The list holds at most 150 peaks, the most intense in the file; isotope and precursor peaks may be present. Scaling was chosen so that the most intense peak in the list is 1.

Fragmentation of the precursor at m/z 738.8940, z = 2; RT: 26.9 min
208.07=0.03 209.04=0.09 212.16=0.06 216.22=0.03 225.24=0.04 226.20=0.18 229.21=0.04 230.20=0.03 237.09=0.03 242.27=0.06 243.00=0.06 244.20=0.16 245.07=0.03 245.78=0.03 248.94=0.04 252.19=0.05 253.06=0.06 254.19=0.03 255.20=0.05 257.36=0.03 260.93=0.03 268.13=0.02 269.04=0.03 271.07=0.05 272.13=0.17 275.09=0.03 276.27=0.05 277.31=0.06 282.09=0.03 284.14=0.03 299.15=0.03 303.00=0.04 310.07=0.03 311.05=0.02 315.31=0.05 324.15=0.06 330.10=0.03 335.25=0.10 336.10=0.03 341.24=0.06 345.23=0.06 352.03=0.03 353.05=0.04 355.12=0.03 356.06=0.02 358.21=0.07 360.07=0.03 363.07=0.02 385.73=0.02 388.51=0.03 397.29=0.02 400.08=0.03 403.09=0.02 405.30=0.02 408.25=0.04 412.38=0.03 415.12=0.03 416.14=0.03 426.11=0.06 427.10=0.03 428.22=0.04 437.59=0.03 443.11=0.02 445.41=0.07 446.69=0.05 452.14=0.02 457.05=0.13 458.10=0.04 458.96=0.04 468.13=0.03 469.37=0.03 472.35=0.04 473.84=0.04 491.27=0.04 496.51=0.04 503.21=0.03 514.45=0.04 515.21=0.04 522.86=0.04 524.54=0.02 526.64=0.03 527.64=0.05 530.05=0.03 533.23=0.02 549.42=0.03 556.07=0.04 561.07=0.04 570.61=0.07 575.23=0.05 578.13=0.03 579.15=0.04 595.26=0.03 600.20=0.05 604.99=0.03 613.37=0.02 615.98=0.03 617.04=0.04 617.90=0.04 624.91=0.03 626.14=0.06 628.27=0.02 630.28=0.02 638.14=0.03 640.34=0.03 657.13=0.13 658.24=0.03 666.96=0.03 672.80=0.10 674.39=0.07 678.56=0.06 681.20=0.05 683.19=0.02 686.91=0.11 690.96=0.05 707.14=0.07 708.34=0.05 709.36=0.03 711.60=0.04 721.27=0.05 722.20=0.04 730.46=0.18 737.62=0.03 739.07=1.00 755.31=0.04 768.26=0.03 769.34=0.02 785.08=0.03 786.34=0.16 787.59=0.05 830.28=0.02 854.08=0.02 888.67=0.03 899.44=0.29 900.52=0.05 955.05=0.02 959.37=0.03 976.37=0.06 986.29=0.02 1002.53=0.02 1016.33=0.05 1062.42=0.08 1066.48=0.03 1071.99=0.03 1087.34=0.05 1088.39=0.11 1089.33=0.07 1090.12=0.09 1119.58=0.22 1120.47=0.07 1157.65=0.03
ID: DKNGYLESLGKPR [very high, 99%]
Calculated mass: 1475.7732 Da
Precursor mass error: +0.1 ppm
Backbone bonds with an ion: 9 of 12
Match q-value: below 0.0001
Taxon: Bacillus subtilis
Order not shown by the fragments: D1-K2, S8-L9, P12-R13
Marked peaks: 226.20: b2-H2O | 244.20: b2 | 272.13: y2 | 330.10: a3 | 358.21: b3 | 400.08: y3 | 415.12: b4 | 457.05: y4 | 458.10: y4 iso1 | 561.07: b5-NH3 | 578.13: b5 | 657.13: y6 | 658.24: y6 iso1 | 786.34: y7 | 899.44: y8 | 900.52: y8 iso1 | 1062.42: y9 | 1119.58: y10 | 1120.47: y10 iso1

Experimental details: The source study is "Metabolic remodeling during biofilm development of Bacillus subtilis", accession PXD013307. organism=Bacillus subtilis subsp. subtilis NCIB 3610 = ATCC 6051 = DSM 10. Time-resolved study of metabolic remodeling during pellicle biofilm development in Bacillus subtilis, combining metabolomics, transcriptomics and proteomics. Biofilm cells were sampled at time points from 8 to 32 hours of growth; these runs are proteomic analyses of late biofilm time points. Sample conditions: strain: NCIB 3610; material: pellicle biofilm cells; time: 28 h. Protease used: trypsin. Dissociation method: HCD. Expect fragment mass errors of up to 0.5 m/z.